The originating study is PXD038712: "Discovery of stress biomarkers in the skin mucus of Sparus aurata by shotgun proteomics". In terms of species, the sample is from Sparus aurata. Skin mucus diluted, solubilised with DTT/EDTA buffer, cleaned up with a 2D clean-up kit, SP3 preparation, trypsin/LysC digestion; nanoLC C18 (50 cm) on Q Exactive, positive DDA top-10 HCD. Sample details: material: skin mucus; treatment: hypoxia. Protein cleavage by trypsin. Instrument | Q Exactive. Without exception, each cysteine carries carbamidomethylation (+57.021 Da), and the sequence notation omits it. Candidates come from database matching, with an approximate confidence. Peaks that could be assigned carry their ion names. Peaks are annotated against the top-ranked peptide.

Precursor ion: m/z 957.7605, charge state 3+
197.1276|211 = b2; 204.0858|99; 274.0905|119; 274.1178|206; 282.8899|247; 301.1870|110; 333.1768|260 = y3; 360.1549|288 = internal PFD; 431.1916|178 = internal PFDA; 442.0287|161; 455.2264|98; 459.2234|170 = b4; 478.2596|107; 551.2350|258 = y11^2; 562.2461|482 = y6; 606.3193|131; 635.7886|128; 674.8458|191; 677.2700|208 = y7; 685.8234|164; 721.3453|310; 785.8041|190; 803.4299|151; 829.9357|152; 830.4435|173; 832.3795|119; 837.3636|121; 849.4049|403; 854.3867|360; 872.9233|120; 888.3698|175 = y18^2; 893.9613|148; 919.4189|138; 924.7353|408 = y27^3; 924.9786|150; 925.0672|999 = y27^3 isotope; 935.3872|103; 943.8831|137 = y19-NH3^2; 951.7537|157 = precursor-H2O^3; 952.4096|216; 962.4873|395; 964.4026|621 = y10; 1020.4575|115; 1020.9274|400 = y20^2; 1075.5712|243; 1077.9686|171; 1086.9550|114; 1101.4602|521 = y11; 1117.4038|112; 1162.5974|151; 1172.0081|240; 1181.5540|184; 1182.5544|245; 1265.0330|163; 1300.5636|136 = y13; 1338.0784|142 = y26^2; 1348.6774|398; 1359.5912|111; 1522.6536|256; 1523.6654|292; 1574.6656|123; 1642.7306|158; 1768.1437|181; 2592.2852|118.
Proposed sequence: VPFDASTLHQSDAMAAQHGMVDGGDGEK (90%)
Modifications: none
Error: -0.1 ppm
Bonds covered: 11 of 27
From protein: Gelsolin (GSN, A0A671U3D8)
Order not fixed by the main ion series: F3-D4, A5-L8, H9-Q10, S11-A15, A16-Q17, G19-V21, G23-D25, G26-K28